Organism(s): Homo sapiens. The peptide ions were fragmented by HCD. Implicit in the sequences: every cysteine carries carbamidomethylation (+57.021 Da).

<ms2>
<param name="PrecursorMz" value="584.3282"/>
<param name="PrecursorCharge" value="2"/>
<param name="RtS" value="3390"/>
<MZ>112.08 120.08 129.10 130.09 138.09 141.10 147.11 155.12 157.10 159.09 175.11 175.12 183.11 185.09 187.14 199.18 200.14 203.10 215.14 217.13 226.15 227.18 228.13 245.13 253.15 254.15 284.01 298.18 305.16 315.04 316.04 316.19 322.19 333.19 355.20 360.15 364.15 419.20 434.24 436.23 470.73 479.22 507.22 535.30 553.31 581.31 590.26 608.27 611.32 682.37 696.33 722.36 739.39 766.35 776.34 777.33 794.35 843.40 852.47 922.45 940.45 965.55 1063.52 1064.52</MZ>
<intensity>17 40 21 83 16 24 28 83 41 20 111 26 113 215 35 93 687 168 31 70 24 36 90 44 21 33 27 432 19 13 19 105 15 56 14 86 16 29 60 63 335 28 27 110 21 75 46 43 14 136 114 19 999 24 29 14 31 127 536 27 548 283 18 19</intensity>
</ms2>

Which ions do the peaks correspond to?
120.08 [immonium F], 175.11 [a(2)+], 175.12 [y(1)+], 185.09 [b(2)-H2O+], 187.14 [internal TL-CO], 199.18 [internal LL-CO], 203.10 [b(2)+], 215.14 [internal TL], 227.18 [internal LL], 298.18 [b(3)-H2O+], 305.16 [y(2)-NH3+], 316.19 [b(3)+], 322.19 [y(2)+], 419.20 [y(3)-NH3+], 436.23 [y(3)+], 535.30 [y(4)+], 682.37 [y(5)+], 722.36 [y(6)-NH3+], 739.39 [y(6)+], 852.47 [y(7)+], 965.55 [y(8)+]

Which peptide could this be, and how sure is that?
TTLLGFVNFR (0.99)

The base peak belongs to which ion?
The ion y(6)+ accounts for m/z 739.39: the last 6 residues (GFVNFR), charge 1+.

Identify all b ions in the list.
b2 and b3.

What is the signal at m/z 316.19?
Peak m/z 316.19 -> b(3)+: the first 3 residues (TTL), charge 1+.

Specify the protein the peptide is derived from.
Pescadillo homolog (PES1, O00541), residues 228 to 237.